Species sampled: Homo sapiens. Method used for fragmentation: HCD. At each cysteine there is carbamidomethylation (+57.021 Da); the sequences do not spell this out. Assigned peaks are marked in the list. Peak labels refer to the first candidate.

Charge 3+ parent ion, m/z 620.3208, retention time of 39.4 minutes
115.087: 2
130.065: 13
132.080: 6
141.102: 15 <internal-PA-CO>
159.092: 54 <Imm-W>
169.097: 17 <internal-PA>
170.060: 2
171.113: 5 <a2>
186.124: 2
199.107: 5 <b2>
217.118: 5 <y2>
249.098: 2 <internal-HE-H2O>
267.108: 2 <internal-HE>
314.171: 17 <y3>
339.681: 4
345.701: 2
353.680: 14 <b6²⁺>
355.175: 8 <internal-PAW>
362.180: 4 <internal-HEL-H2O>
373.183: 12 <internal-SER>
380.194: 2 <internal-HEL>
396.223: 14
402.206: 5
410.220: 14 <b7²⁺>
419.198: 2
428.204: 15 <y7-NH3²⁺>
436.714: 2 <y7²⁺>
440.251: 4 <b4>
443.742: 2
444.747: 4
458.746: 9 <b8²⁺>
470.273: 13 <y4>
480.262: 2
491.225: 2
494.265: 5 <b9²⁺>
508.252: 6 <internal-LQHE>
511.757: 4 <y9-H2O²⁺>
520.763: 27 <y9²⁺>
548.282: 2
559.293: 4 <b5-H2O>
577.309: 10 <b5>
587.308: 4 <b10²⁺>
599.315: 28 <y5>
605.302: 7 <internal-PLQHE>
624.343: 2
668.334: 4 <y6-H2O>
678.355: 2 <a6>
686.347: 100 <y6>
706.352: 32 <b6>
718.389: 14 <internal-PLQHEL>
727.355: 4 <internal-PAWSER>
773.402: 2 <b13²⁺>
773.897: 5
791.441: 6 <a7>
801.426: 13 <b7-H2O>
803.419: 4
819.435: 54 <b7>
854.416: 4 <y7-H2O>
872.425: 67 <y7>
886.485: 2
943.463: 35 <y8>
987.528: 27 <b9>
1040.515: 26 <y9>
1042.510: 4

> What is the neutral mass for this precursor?
1857.941 Da, which is the difference m/z − 1.00728 multiplied by 3.

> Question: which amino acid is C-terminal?
Threonine [T].

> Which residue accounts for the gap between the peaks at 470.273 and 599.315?
Here the gap is 129.042, a match for glutamate (E) with its residue mass of 129.043.

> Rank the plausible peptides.
TPLQHELPAWSERPPT
Certainty: very strong, 99%